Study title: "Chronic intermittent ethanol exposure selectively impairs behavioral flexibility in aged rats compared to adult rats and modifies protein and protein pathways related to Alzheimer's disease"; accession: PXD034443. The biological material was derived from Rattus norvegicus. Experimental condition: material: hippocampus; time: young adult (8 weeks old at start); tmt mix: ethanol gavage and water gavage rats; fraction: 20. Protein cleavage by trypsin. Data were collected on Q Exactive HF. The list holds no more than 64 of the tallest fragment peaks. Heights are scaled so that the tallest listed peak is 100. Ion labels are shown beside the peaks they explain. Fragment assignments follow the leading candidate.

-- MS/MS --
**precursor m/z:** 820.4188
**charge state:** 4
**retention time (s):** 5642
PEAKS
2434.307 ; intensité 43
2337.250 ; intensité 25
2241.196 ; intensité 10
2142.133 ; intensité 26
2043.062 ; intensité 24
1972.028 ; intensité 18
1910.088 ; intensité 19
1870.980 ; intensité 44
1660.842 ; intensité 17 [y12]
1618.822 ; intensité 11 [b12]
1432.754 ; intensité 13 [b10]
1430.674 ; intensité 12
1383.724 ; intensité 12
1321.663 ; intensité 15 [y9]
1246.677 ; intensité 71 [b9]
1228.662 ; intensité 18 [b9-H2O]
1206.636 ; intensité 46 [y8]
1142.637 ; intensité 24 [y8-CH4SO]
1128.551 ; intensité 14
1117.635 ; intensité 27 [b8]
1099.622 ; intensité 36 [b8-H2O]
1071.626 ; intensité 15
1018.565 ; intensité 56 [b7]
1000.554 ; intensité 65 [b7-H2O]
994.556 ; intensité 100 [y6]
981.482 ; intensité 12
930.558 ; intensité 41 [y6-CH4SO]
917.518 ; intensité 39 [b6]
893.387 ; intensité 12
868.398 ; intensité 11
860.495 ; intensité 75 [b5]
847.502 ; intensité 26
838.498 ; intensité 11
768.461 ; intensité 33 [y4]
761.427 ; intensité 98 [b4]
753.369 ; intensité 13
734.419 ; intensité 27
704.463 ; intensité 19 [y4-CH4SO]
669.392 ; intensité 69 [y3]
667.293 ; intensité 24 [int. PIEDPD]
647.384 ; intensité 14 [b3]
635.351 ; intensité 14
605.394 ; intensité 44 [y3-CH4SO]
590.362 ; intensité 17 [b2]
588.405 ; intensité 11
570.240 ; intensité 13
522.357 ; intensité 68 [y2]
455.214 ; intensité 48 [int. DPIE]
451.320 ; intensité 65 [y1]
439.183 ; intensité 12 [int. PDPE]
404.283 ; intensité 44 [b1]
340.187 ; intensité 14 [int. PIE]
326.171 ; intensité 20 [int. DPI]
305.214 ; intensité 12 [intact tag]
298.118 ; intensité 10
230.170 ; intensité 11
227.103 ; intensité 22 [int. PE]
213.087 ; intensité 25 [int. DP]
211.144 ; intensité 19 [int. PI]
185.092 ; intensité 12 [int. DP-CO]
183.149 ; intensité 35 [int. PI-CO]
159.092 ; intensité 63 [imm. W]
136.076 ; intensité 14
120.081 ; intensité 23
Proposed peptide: (tmtpro)-VWGNVGTVEWADPIEDPDPEVM(ox)AK(tmtpro)
How sure: near certain
Next best: -
Mods: a TMTpro tag on the N-terminus, oxidation on M22 and a TMTpro tag on K24 | Calculated monoisotopic mass: 3277.6462 Da | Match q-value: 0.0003 | Measured neutral mass: 3277.646 Da